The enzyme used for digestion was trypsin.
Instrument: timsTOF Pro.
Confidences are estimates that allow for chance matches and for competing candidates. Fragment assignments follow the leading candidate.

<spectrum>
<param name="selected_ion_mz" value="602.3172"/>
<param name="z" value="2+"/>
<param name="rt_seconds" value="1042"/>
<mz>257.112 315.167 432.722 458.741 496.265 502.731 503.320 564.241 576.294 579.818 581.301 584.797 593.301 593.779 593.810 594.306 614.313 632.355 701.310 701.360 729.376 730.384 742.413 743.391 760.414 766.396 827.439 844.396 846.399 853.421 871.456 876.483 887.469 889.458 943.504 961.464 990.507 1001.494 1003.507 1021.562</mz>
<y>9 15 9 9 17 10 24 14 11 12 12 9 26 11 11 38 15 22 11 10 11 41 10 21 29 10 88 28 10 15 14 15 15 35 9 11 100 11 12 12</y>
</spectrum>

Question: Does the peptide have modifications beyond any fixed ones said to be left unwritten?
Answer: None.

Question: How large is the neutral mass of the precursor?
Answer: It is 1202.620 Da, since (m/z − 1.00728) × 2 gives that value.

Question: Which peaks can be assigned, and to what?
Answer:
y4	503.320
y5 +E	632.355
y6 +Q	760.414
y7 +E	889.458
y8 +T	990.507
b3 +NVT	315.167
b6 +EQE	701.310
y6-H2O	742.413
y6-NH3	743.391
y7-H2O	871.456
precursor-H2O++	593.301
precursor-NH3++	593.810

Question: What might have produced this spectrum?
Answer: NVTEQEKIDK, 99%

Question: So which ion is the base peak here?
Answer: The peak at m/z 990.507 is y8: the last 8 residues (TEQEKIDK), charge 1+.

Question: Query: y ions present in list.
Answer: y4, y5, y6, y7 and y8.

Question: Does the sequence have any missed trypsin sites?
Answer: The missed-cleavage count is 1, with no cut after K7.

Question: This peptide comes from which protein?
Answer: Alpha-enolase (ENO1, P06733), residues 83 to 92.